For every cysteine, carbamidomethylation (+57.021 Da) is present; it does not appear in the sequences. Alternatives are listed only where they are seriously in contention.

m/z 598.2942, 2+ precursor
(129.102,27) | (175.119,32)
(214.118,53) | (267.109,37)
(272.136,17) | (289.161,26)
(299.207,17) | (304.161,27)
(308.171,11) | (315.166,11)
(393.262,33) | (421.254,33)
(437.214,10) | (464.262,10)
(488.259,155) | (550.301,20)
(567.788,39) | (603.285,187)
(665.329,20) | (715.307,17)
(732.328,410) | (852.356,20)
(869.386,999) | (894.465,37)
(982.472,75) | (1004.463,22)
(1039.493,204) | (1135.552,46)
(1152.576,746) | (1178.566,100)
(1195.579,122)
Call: [Carbamyl]-LGIHEDAQNR
Estimated probability: 90%
Also possible: none in contention
Mods: carbamylation on the N-terminus
Chemical formula: C48H78N18O18
Calculated monoisotopic mass: 1194.5741 Da
Share of listed intensity explained: 68%
Bonds covered: 8 of 9
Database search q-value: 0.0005
Taxon: Trichoplusia ni
Annotation:
129.10 a1
175.12 y1
214.12 b2
267.11 internal HE
272.14 y2-NH3
289.16 y2
299.21 a3
308.17 internal GIH
437.21 internal GIHE
464.26 b4
488.26 y4
603.29 y5
715.31 y6-NH3
732.33 y6
852.36 y7-NH3
869.39 y7
982.47 y8
1039.49 y9
1195.58 precursor

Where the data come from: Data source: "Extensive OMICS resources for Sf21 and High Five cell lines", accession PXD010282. Species in the dataset: Spodoptera frugiperda and Trichoplusia ni. Sample details: strain: High Five; material: cells; extract: tryptic peptides, high pH reversed-phase prefractionated; method: MaxQuant Andromeda peak list, HCD FTMS. Proteins were cut into peptides with trypsin. Fragment peaks have been charge-reduced to 1+ wherever their charge could be determined.